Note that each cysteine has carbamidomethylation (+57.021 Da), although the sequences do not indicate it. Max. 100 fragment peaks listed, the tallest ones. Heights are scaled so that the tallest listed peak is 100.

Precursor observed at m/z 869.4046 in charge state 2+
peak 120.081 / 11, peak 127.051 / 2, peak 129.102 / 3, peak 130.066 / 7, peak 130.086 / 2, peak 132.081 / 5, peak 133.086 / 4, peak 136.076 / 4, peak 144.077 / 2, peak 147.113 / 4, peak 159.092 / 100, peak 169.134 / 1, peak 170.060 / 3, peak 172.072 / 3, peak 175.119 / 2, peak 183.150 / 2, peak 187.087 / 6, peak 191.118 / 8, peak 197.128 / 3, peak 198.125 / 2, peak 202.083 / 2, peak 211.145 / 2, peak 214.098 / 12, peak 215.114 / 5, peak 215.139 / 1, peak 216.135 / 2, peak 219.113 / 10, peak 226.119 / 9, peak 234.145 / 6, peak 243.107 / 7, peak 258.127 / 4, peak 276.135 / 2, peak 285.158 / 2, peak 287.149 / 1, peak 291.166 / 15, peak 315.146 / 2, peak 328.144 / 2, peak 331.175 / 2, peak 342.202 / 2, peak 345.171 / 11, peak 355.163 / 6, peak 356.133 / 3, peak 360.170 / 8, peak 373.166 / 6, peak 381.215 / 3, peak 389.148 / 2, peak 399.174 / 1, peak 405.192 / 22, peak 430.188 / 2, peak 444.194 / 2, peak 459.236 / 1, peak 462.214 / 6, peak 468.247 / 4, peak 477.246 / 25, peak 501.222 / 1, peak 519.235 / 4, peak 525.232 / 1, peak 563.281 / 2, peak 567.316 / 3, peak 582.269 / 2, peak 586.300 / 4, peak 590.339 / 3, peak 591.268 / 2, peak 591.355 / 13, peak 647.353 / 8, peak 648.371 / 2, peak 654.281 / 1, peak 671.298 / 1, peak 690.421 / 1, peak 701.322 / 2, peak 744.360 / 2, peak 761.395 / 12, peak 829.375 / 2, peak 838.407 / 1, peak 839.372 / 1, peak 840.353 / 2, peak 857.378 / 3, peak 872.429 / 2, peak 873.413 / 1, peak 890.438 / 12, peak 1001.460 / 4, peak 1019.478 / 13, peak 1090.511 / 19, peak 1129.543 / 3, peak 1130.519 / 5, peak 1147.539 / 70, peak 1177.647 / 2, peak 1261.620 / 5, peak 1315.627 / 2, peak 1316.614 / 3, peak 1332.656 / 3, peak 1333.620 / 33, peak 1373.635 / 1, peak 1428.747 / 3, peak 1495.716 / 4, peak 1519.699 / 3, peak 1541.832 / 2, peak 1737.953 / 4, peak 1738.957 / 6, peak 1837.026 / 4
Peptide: FAWWGAEENGLWGSK
Estimated confidence: 99%
Elemental formula: C83H108N20O22
Theoretical neutral mass: 1736.7947 Da
Precursor mass error: -0.0 ppm
Intensity explained: 67%
Bond coverage: 12 of 14
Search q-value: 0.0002
Measured neutral mass: 1736.795 Da
Stretches of unproven order: F1-A2, G10-L11
Peaks accounted for: 120.081 is imm(F); 129.102 is y(1)-H2O; 130.086 is y(1)-NH3; 144.077 is int NG-CO; 147.113 is y(1); 159.092 is imm(W); 172.072 is int NG; 191.118 is a(2); 216.135 is y(2)-H2O; 219.113 is b(2); 234.145 is y(2); 285.158 is int NGL; 291.166 is y(3); 315.146 is int WGA; 345.171 is int WW-CO; 373.166 is int WW; 405.192 is b(3); 430.188 is int WWG; 459.236 is y(4)-H2O; 477.246 is y(4); 501.222 is int AWWG; 563.281 is a(4); 591.268 is b(4); 647.353 is y(6); 701.322 is b(6)-H2O; 761.395 is y(7); 872.429 is y(8)-H2O; 873.413 is y(8)-NH3; 890.438 is y(8); 1001.460 is y(9)-H2O; 1019.478 is y(9); 1090.511 is y(10); 1130.519 is y(11)-NH3; 1147.539 is y(11); 1333.620 is y(12); 1519.699 is y(13)

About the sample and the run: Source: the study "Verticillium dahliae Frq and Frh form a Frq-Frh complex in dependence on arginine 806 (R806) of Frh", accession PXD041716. The sample is from Verticillium dahliae JR2. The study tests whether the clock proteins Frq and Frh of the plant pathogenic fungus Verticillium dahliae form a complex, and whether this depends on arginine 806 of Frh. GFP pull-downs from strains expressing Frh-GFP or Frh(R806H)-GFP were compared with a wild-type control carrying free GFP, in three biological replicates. Mycelia grown 2 days in simulated xylem medium in light; GFP-trap pull-down; chloroform-methanol extraction; trypsin digestion with RapiGest; StageTip cleanup; LC-MS/MS on Q Exactive HF (HCD); MaxQuant/Perseus label-free analysis. Sample details: strain: JR2; material: mycelium; medium: simulated xylem medium; time: 2 days; extract: GFP pull-down eluate. The peptides result from digestion with trypsin. The instrument used was Q Exactive HF. Charge deconvolution was applied to those fragments whose charge was readable.